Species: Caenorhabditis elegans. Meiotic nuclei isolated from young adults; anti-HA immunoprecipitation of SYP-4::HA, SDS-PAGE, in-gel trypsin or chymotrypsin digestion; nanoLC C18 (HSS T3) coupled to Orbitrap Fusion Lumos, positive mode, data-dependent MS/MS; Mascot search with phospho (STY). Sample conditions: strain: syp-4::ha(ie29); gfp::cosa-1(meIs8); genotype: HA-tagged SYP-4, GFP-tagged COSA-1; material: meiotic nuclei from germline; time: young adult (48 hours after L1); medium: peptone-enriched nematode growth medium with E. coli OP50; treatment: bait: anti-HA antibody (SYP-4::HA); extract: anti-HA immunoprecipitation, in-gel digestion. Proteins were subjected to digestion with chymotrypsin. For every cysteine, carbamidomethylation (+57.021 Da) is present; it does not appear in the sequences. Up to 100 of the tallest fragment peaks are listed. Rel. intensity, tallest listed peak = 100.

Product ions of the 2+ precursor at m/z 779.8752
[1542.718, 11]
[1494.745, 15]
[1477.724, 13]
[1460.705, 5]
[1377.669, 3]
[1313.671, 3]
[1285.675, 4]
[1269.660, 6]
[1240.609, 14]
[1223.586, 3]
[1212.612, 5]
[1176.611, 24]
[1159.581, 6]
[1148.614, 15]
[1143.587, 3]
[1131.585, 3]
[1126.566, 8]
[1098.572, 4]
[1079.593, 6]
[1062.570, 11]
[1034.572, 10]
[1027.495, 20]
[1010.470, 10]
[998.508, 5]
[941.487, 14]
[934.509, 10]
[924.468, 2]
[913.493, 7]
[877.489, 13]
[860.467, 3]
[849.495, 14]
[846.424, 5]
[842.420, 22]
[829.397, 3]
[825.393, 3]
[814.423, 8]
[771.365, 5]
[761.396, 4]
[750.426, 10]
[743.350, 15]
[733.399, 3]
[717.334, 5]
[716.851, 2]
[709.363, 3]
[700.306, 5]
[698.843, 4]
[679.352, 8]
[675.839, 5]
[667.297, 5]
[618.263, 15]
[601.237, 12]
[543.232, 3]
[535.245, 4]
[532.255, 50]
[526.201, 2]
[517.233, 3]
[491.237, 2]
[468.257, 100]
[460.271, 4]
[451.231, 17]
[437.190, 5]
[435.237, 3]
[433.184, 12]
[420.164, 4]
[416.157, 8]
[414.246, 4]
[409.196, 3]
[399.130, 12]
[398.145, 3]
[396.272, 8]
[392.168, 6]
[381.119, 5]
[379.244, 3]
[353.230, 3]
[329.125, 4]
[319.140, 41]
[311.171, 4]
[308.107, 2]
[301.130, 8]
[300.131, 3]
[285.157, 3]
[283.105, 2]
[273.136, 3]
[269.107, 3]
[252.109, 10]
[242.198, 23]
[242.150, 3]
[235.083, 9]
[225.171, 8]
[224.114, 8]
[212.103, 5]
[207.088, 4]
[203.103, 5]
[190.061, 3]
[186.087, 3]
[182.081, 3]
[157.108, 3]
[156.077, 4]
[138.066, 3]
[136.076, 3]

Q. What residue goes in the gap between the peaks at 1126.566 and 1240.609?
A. gap=114.043; residue=asparagine (N); residue mass=114.043

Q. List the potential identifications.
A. RIM[+15.9949]DPNVVGQNHY
Confidence: confident

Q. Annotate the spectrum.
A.
182.081 → y1
319.140 → y2
433.184 → y3
618.263 → y5
717.334 → y6
1027.495 → y9
532.255 → b4
743.350 → b6
842.420 → b7
941.487 → b8
998.508 → b9
1126.566 → b10
1240.609 → b11
1377.669 → b12
301.130 → y2-H2O
416.157 → y3-NH3
543.232 → y4-H2O
601.237 → y5-NH3
700.306 → y6-NH3
1010.470 → y9-NH3
353.230 → b3-CH4SO
468.257 → b4-CH4SO
679.352 → b6-CH4SO
825.393 → b7-NH3
877.489 → b8-CH4SO
924.468 → b8-NH3
934.509 → b9-CH4SO
1062.570 → b10-CH4SO
1176.611 → b11-CH4SO
1223.586 → b11-NH3
1313.671 → b12-CH4SO
242.198 → a2
814.423 → a7
913.493 → a8
1098.572 → a10
1212.612 → a11
771.365 → prec-NH3^2
285.157 → VGQ internal
300.131 → GQN internal
311.171 → PNV internal
437.190 → GQNH internal
136.076 → immonium Y